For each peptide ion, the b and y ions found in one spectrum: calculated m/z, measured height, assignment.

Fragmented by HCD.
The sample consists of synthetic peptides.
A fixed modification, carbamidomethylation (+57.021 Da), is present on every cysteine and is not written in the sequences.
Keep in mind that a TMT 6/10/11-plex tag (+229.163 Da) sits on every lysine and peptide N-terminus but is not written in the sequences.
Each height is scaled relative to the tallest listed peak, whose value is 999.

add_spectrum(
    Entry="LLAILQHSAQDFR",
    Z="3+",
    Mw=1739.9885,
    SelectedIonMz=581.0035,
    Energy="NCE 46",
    mz=np.array([175.119, 322.187, 343.254, 437.214, 456.338, 527.375, 565.273, 636.310, 640.460, 723.342, 753.544, 860.401, 881.602, 988.460]),
    I=np.array([190, 589, 280, 20, 490, 999, 20, 70, 450, 180, 120, 80, 40, 20]),
    annotation=["y(1)", "y(2)", "b(1)", "y(3)", "b(2)", "b(3)", "y(4)", "y(5)", "b(4)", "y(6)", "b(5)", "y(7)", "b(6)", "y(8)"]
)

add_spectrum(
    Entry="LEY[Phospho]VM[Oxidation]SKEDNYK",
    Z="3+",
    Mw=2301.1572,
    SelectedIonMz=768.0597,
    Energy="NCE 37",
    mz=np.array([343.254, 376.276, 472.297, 539.339, 627.858, 653.382, 671.374, 703.364, 715.327, 744.892, 767.885, 814.395, 825.399, 882.420, 897.452, 963.952]),
    I=np.array([939, 719, 619, 320, 549, 999, 440, 60, 320, 140, 789, 200, 120, 30, 290, 40]),
    annotation=["b(1)", "y(1)", "b(2)", "y(2)", "y(6)^2", "y(3)", "y(7)^2", "b(7)^2", "b(3)", "y(8)^2", "b(8)^2", "b(4)", "b(9)^2", "b(10)^2", "y(5)", "b(11)^2"]
)

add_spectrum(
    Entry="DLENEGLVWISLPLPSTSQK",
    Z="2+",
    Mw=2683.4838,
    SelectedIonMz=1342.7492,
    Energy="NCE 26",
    mz=np.array([345.197, 376.276, 830.409, 876.499, 1000.515, 1086.636, 1099.583, 1199.720, 1285.663, 1286.752, 1398.747]),
    I=np.array([125, 125, 250, 749, 250, 999, 624, 125, 250, 500, 250]),
    annotation=["b(1)", "y(1)", "b(5)", "y(6)", "b(7)", "y(8)", "b(8)", "y(9)", "b(9)", "y(10)", "b(10)"]
)

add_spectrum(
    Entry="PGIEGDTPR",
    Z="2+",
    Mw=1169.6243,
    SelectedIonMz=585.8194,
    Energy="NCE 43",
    mz=np.array([175.119, 272.172, 327.223, 373.219, 384.244, 488.246, 497.328, 545.268, 626.371, 674.310, 683.393, 787.394, 798.419, 844.416, 899.467]),
    I=np.array([559, 390, 20, 999, 290, 20, 280, 240, 200, 70, 110, 20, 699, 80, 70]),
    annotation=["y(1)", "y(2)", "b(1)", "y(3)", "b(2)", "y(4)", "b(3)", "y(5)", "b(4)", "y(6)", "b(5)", "y(7)", "b(6)", "y(8)", "b(7)"]
)

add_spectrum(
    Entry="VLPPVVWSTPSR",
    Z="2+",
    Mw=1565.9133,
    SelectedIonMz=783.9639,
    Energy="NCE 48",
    mz=np.array([175.119, 262.151, 329.239, 359.204, 442.323, 460.251, 539.375, 547.283, 733.363, 735.497, 832.431, 834.565, 931.500, 1028.552, 1125.605, 1238.689]),
    I=np.array([150, 20, 999, 150, 480, 50, 30, 70, 70, 70, 50, 20, 20, 70, 100, 30]),
    annotation=["y(1)", "y(2)", "b(1)", "y(3)", "b(2)", "y(4)", "b(3)", "y(5)", "y(6)", "b(5)", "y(7)", "b(6)", "y(8)", "y(9)", "y(10)", "y(11)"]
)

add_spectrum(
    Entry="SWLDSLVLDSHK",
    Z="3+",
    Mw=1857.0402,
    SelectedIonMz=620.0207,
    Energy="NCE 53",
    mz=np.array([257.171, 300.687, 317.202, 376.276, 503.282, 513.335, 600.367, 616.366, 715.394, 731.393, 818.425, 828.478, 931.509]),
    I=np.array([190, 20, 539, 709, 509, 120, 120, 230, 50, 999, 310, 20, 30]),
    annotation=["y(2)^2", "y(3)^2", "b(1)", "y(1)", "b(2)", "y(2)", "y(3)", "b(3)", "y(4)", "b(4)", "b(5)", "y(5)", "b(6)"]
)

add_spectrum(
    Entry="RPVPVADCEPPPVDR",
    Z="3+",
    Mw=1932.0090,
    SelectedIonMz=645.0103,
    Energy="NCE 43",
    mz=np.array([175.119, 193.639, 195.111, 242.166, 243.637, 290.146, 291.700, 292.164, 340.226, 340.690, 386.271, 389.214, 389.760, 425.279, 482.793, 486.267, 562.808, 582.393, 583.320, 627.329, 675.856, 679.445, 680.373, 778.514, 809.415, 849.551, 964.578, 969.446, 1084.473, 1124.608, 1155.510, 1253.651, 1351.631]),
    I=np.array([759, 30, 80, 20, 60, 60, 120, 330, 400, 90, 190, 40, 250, 150, 999, 480, 190, 90, 559, 240, 40, 20, 849, 60, 30, 50, 240, 80, 40, 20, 40, 40, 10]),
    annotation=["y(1)", "b(1)^2", "y(3)^2", "b(2)^2", "y(4)^2", "y(2)", "b(3)^2", "y(5)^2", "b(4)^2", "y(6)^2", "b(1)", "y(3)", "b(5)^2", "b(6)^2", "b(7)^2", "y(4)", "b(8)^2", "b(3)", "y(5)", "b(9)^2", "b(10)^2", "b(4)", "y(6)", "b(5)", "y(7)", "b(6)", "b(7)", "y(8)", "y(9)", "b(8)", "y(10)", "b(9)", "y(12)"]
)

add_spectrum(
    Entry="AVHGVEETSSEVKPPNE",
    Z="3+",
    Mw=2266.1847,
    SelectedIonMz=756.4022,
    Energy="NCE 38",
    mz=np.array([148.060, 262.103, 269.171, 297.682, 301.207, 347.216, 359.156, 400.276, 411.737, 456.209, 476.258, 526.782, 537.335, 594.356, 693.424, 813.467, 822.467, 906.499, 912.535, 951.510, 1041.578, 1052.557, 1215.642, 1355.664, 1454.732]),
    I=np.array([20, 60, 240, 719, 130, 230, 310, 310, 460, 999, 290, 110, 250, 280, 210, 170, 100, 220, 70, 90, 50, 30, 20, 80, 40]),
    annotation=["y(1)", "y(2)", "b(3)^2", "b(4)^2", "b(1)", "b(5)^2", "y(3)", "b(2)", "b(6)^2", "y(4)", "b(7)^2", "b(8)^2", "b(3)", "b(4)", "b(5)", "y(5)", "b(6)", "b(13)^2", "y(6)", "b(7)", "y(7)", "b(8)", "y(9)", "b(11)", "b(12)"]
)